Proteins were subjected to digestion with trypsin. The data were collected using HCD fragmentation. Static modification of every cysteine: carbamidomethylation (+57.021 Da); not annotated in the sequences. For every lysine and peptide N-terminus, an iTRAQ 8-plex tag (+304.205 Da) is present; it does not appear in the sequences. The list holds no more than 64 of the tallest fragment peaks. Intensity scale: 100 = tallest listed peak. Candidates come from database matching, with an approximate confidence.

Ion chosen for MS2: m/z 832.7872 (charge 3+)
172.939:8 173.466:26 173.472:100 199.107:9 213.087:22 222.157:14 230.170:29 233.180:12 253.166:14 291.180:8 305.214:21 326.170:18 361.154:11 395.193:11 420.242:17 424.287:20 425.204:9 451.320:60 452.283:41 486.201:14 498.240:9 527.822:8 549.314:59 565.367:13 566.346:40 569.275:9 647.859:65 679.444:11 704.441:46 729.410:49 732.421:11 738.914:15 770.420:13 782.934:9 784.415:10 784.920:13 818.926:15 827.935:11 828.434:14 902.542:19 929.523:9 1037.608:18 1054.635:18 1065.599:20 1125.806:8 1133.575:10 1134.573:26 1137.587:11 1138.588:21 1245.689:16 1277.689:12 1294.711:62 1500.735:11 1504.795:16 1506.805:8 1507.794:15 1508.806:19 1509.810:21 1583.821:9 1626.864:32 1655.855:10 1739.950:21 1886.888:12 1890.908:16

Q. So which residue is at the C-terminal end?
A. K, that is, lysine.

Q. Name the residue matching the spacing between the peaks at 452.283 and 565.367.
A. gap=113.084; residue=leucine or isoleucine (L/I); residue mass=113.084

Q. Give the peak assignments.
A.
* 451.32 = y1+
* 566.35 = y2+
* 729.41 = y3+
* 929.52 = y5+
* 452.28 = b1+
* 565.37 = b2+
* 1294.71 = b8+
* 647.86 = b8++
* 784.42 = b10++
* 827.94 = b11++
* 704.44 = b3-NH3+
* 902.54 = b5-NH3+
* 1065.60 = b6-NH3+
* 1277.69 = b8-NH3+
* 818.93 = b11-H2O++
* 424.29 = a1+
* 199.11 = int(PT)
* 213.09 = int(PD)
* 326.17 = int(PDL)
* 361.15 = int(LCS)
* 486.20 = int(PDLC)
* 305.21 = whole tag
* 784.92 = b10++ isotope
* 828.43 = b11++ isotope

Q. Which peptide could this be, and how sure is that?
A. {"FLRPTYPDLCSIYDK": "confident, 99%"}

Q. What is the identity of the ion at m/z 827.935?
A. m/z 827.935: b11++, the first 11 residues (FLRPTYPDLCS), charge 2+.

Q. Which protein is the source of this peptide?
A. 26S proteasome regulatory subunit RPN1 (RPN1, P38764), residues 91 to 105.